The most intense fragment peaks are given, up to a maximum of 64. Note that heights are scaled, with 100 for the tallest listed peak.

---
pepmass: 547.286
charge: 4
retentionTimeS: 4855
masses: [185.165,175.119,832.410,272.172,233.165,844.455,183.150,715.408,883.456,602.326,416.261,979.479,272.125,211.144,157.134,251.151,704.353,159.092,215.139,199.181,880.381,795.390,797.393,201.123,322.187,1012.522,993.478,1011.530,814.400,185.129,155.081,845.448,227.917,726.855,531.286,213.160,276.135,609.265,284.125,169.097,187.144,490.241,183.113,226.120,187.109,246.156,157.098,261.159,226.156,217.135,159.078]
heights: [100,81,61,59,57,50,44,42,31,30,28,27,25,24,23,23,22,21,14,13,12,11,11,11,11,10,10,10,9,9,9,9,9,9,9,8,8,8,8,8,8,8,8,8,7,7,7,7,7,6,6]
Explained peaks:
175.119 → y1 +R
246.156 → y2 +A
416.261 → y4 +AV
531.286 → y5 +D
602.326 → y6 +A
715.408 → y7 +L
844.455 → y8 +E
726.855 → y14++
795.390 → y15++ +H
213.160 → b2 +LV
185.165 → a2
272.125 → int. VGD
Proposed peptide: LVGDVLHDAGDLHELADAVAR
Certainty: near certain, 99%
Chemical formula: C94H152N28O32; Calculated monoisotopic mass: 2185.1127 Da; Bond coverage: 10 of 20; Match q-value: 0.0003; Source protein: Uncharacterized protein (MXAN_3701, Q1D636); Taxon: Myxococcus xanthus

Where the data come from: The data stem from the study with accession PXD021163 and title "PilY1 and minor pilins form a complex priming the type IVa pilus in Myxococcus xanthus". Species: Myxococcus xanthus DK 1622. Sample details: strain: DK1622 derivative. The protease used was trypsin. Mass spectrometer used: Q Exactive.